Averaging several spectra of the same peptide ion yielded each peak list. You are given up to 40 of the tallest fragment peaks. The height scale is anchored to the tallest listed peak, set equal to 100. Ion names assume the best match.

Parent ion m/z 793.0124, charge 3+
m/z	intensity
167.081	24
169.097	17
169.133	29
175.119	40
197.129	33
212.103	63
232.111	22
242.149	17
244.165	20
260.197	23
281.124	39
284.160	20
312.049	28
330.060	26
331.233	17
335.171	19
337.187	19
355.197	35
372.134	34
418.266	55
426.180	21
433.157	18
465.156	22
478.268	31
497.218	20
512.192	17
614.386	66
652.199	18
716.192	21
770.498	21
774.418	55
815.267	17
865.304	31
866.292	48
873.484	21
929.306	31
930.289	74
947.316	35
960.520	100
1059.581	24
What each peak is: 260.197 (y2 +LK) | 331.233 (y3 +A) | 418.266 (y4 +S) | 614.386 (y6 +PV) | 774.418 (y7 +C[Carbamidomethyl]) | 873.484 (y8 +V) | 960.520 (y9 +S) | 1059.581 (y10 +V) | 947.316 (b7) | 372.134 (b3-CH4SO) | 716.192 (b5-NH3) | 815.267 (b6-NH3) | 929.306 (b7-H2O) | 930.289 (b7-NH3) | 465.156 (b7-H2O^2+) | 169.133 (internal PV-CO) | 197.129 (internal PV) | 212.103 (internal PN) | 284.160 (internal PVS) | 355.197 (internal PVSA) | 512.192 (internal HC[Carbamidomethyl]VD)
Leading candidate: QC[Carbamidomethyl]M[Oxidation]HC[Carbamidomethyl]VDPNC[Carbamidomethyl]VSVC[Carbamidomethyl]PVSALK - 90%
Molecular formula: C95H157N29O32S5 | Calculated mass: 2376.0153 Da | Explained intensity: 62% | Cleavages seen: 9 of 19 | Protein: Hydrogenase-2 operon protein HybA (hybA, P0AAJ8) | Position in protein: 111-130 | Residues whose order the peaks leave open: Q1-D7, P8-C10, P15-V16, L19-K20

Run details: The sample originates from Escherichia coli. The experiment used HCD for fragmentation.